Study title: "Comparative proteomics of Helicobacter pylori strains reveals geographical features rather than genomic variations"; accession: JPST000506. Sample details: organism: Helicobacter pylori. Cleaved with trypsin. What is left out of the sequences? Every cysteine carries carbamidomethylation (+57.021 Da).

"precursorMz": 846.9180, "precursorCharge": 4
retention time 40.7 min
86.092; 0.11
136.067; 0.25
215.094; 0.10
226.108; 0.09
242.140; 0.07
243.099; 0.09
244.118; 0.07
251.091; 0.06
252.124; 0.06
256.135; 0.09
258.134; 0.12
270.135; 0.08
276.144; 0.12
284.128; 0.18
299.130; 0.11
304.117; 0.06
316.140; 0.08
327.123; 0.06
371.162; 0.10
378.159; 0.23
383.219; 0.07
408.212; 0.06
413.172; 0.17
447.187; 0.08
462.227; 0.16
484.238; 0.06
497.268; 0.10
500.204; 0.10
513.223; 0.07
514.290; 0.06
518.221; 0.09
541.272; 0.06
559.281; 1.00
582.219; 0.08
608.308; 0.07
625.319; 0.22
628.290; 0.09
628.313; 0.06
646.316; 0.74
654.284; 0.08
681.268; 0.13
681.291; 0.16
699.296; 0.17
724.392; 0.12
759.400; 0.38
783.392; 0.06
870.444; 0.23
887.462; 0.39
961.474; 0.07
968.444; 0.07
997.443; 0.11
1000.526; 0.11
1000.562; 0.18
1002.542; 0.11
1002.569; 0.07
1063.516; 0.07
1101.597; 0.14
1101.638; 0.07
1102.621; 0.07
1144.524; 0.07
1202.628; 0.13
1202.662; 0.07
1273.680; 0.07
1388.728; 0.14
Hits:
* VDYYGTPTALNQVGSVMSLDATTLQISPWEK - 45%
* VDYYGTPTALNQVGSVMSLDATTIQISPWEK - 45%
I/L variants: identical fragment masses.
Matched peaks (first sequence):
| m/z | ion |
|---|---|
| 462.227 | y3 |
| 559.281 | y4 |
| 646.316 | y5 |
| 759.400 | y6 |
| 887.462 | y7 |
| 1000.562 | y8 |
| 1101.597 | y9 |
| 1202.628 | y10 |
| 1273.680 | y11 |
| 1388.728 | y12 |
| 378.159 | b3 |
| 699.296 | b6 |
| 968.444 | b9 |
| 541.272 | y4-H2O |
| 628.313 | y5-H2O |
| 870.444 | y7-NH3 |
| 681.291 | b6-H2O |
| 1063.516 | b10-H2O |
| 447.187 | internal-MSLD |
| 497.268 | internal-PTALN |